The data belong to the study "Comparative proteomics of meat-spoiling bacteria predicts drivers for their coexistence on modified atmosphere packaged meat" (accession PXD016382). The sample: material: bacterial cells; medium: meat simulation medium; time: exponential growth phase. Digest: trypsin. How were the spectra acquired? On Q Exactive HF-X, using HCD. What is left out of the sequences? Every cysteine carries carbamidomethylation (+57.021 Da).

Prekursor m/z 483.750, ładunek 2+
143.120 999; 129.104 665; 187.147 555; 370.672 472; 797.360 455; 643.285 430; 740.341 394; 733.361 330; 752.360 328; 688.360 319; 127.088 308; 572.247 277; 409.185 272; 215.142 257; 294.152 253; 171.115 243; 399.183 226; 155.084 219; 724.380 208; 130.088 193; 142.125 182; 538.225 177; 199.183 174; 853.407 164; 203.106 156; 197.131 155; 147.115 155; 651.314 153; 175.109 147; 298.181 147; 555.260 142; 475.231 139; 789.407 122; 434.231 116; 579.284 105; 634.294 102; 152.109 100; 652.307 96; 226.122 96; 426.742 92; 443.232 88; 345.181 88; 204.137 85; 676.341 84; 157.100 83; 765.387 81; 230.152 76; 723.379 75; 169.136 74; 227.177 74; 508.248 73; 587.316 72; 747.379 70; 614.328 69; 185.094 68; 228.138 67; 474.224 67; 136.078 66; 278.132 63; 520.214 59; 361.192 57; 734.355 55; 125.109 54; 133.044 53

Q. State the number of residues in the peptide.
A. 8 residues in total.

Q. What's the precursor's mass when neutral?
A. The neutral mass is 965.485 Da, from (m/z − 1.00728) × 2.

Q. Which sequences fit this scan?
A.
* LTTLEDM(ox)K (0.99)

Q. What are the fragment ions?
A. 129.104 is y1-18; 130.088 is y1-17; 147.115 is y1; 187.147 is a2; 197.131 is b2-18; 215.142 is b2; 230.152 is y2-64; 294.152 is y2; 298.181 is b3-18; 345.181 is y3-64; 409.185 is y3; 474.224 is y4-64; 520.214 is y4-18; 538.225 is y4; 587.316 is y5-64; 651.314 is y5; 688.360 is y6-64; 734.355 is y6-18; 752.360 is y6; 789.407 is y7-64; 853.407 is y7
Apparently also in the isolation window: GIGPAYM(ox)DK, 2+, precursor 484.24. Ions: 171.115 is b2; 228.138 is b3; 572.247 is y4; 643.285 is y5; 740.341 is y6; 797.360 is y7